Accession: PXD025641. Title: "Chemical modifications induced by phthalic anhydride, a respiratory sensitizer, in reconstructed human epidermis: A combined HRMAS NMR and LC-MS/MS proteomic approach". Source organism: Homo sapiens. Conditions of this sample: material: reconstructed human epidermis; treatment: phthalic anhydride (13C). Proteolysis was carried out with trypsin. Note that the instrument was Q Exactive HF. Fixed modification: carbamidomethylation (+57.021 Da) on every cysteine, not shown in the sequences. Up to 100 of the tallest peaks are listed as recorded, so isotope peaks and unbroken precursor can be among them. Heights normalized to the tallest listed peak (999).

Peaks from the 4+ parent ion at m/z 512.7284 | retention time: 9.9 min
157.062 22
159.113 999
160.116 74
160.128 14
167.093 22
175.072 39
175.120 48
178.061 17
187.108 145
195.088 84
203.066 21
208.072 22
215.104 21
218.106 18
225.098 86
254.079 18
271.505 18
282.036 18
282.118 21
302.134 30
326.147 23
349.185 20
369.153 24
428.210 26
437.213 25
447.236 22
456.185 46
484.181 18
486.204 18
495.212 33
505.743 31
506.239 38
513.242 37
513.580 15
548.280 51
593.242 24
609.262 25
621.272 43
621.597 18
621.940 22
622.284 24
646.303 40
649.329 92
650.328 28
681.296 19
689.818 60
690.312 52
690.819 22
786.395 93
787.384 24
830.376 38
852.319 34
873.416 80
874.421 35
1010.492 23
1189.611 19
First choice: SVDSSGHSGSHHSHTTSQGR (prob. 99%)
Modifications: none
Molecular formula: C79H122N32O33
Calculated mass: 2046.8852 Da
Error: -0.3 ppm
Bond coverage: 12 of 19
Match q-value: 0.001
Protein match: Filaggrin (FLG, P20930)
Neutral mass: 2046.884 Da
Order taken from the database: S1-V2, S5-H7, G9-H11, S17-G19
Ions assigned: 157.062 [int. SS-H2O], 159.113 [a2], 160.116 [a2 isotope], 167.093 [int. GH-CO], 175.072 [int. SS], 175.120 [y1], 187.108 [b2], 195.088 [int. GH], 203.066 [int. DS], 215.104 [int. VD], 225.098 [int. HS], 282.118 [int. SGH], 302.134 [b3], 326.147 [int. SHT], 369.153 [int. SSGH], 428.210 [y8-H2O^2], 437.213 [y8^2], 447.236 [y4], 505.743 [y9^2], 548.280 [y5], 621.272 [y18^3], 646.303 [y12^2], 649.329 [y6], 650.328 [y6 isotope], 681.296 [y13-NH3^2], 689.818 [y13^2], 786.395 [y7], 830.376 [y16^2], 873.416 [y8], 874.421 [y8 isotope], 1010.492 [y9]